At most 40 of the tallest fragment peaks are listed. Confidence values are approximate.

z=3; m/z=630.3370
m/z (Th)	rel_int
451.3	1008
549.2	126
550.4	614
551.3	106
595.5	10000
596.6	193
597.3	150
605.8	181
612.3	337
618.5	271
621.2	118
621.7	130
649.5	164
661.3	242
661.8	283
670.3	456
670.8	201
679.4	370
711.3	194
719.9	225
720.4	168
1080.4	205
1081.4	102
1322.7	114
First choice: (+304.21)-M(+15.99)GLWTEDGLDK(+304.21) (90%)
Modified residues: a TMTpro tag on the N-terminus, oxidation on M1 and a TMTpro tag on K11 | Formula: C71[13C]14H135N15[15N]4O26S | Calculated monoisotopic mass: 1887.9897 Da | Error: -0.3 ppm | Bonds covered: 2 of 10 | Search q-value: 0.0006 | Order taken from the database: M1-G8, L9-D10
Annotation:
* 451.3 = y1+
* 661.3 = y3-H2O+
* 679.4 = y3+

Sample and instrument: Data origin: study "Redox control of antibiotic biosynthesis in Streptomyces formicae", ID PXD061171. Sampled organism(s): Streptomyces formicae. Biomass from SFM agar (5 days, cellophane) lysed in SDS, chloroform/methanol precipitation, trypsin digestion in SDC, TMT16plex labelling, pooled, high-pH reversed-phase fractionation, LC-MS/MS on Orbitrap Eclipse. Sample conditions: material: whole-cell biomass; medium: SFM agar; time: 5 days growth. Proteolysis was carried out with trypsin. Run on Orbitrap Eclipse, fragmented with CID. Expect fragment mass errors of up to 0.5 m/z.